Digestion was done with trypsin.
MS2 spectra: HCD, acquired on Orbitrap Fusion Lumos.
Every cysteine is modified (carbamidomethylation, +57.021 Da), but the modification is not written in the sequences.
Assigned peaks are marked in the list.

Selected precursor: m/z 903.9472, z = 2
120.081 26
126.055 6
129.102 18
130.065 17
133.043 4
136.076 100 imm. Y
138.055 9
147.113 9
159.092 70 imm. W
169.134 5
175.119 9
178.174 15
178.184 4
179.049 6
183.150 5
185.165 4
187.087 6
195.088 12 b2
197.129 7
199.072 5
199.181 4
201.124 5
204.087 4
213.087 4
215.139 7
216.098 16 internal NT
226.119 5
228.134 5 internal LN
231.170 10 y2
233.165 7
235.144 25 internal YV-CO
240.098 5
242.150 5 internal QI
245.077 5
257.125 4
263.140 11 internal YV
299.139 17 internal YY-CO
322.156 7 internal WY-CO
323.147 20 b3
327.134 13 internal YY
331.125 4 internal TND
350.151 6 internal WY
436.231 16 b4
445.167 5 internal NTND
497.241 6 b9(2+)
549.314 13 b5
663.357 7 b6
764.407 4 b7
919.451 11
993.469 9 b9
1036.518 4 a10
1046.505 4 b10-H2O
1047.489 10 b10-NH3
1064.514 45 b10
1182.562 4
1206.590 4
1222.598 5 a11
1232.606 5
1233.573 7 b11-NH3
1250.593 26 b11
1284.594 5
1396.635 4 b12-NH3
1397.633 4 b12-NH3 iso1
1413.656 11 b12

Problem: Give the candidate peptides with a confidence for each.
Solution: GHQILNTNDAWYYVL (secure)

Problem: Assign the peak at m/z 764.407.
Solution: Peak m/z 764.407 -> b7: the first 7 residues (GHQILNT), charge 1+.

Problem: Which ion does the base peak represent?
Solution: The peak at m/z 136.076 is imm. Y: the immonium ion of tyrosine.